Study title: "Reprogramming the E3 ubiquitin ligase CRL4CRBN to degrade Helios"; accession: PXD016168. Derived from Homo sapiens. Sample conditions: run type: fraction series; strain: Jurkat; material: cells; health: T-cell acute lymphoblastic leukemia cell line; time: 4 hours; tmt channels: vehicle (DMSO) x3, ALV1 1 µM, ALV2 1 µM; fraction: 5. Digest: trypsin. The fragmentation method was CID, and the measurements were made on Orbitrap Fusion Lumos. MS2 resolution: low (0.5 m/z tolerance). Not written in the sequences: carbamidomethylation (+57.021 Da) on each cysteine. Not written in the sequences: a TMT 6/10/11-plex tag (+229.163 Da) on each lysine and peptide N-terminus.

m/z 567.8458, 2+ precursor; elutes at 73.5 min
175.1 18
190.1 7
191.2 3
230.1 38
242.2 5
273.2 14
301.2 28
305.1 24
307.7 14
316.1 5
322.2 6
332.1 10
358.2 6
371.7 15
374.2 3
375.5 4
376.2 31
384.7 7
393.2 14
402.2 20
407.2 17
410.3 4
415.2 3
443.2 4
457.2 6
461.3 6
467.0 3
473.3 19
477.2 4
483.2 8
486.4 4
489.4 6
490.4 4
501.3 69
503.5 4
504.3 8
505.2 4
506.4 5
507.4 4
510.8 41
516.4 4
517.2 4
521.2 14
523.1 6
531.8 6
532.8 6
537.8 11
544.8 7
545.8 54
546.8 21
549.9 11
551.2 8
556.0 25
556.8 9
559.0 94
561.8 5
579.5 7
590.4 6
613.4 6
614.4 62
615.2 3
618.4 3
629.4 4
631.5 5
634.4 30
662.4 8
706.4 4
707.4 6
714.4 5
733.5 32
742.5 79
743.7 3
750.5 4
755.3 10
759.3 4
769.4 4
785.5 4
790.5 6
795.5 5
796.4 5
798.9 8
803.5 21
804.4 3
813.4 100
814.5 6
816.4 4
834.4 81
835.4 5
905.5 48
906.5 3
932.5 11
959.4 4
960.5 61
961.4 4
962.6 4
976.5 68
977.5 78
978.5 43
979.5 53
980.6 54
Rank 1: ATVIQAFR
Estimated probability: 99%
Modified residues: only the fixed ones | Formula: C49[13C]4H88N13[15N]O13 | Intensity explained: 47% | Bond coverage: 7 of 7 | Protein match: Nucleolar pre-ribosomal-associated protein 1 (URB1, O60287) | Location: 1954-1961
Ion assignments: 813.4 [b6], 559.0 [precursor-H2O^2], 834.4 [y7], 742.5 [b5], 501.3 [b3], 614.4 [b4], 960.5 [b7], 733.5 [y6], 634.4 [y5], 301.2 [b1], 305.1 [y2-NH3], 402.2 [b2], 473.3 [a3], 175.1 [y1], 521.2 [y4], 393.2 [y3], 273.2 [a1], 932.5 [a7], 483.2 [b3-H2O], 814.5 [b6 13C], 322.2 [y2], 796.4 [b6-NH3], 835.4 [y7 13C], 795.5 [b6-H2O], 961.4 [b7 13C], 816.4 [y7-H2O], 785.5 [a6], 374.2 [a2], 743.7 [b5 13C]